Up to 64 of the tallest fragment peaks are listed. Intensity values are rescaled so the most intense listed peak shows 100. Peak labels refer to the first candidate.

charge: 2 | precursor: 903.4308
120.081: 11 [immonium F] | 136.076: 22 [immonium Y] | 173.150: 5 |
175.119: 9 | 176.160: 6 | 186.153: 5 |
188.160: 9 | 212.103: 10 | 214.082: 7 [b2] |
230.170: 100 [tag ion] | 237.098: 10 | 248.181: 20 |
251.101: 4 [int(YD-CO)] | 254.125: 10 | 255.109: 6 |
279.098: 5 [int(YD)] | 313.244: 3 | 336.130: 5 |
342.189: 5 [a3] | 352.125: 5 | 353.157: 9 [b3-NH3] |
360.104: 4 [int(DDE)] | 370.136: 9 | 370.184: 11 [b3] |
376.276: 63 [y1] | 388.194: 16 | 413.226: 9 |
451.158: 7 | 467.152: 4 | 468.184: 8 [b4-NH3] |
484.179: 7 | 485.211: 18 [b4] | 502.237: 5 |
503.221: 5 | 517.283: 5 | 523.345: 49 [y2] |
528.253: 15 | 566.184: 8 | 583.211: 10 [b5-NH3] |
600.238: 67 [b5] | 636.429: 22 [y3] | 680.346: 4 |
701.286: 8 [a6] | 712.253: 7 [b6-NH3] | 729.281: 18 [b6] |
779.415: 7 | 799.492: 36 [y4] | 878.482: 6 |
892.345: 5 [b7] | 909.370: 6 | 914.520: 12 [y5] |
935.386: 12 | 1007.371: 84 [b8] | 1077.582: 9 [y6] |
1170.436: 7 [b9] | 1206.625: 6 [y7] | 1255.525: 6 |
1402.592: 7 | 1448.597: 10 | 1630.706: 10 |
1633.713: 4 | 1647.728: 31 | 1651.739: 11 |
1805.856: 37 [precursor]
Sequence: [Acetyl]-GNRDDEYDYLFK[TMT6plex], 0.99
Error: -0.0 ppm; Matched intensity: 68%; Stretches of unproven order: G1-N2

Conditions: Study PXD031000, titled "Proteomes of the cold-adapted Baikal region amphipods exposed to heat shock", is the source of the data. Sample conditions: organism: Eulimnogammarus cyaneus; material: whole body; mixed conditions: heat shock (24.6 °C, 24 h), control 6 °C before and after exposition, pooled reference. The proteins were cleaved with trypsin. Data were collected on Q Exactive. Peaks come from MaxQuant's processed lists, in which most multiply charged fragments are given as 1+.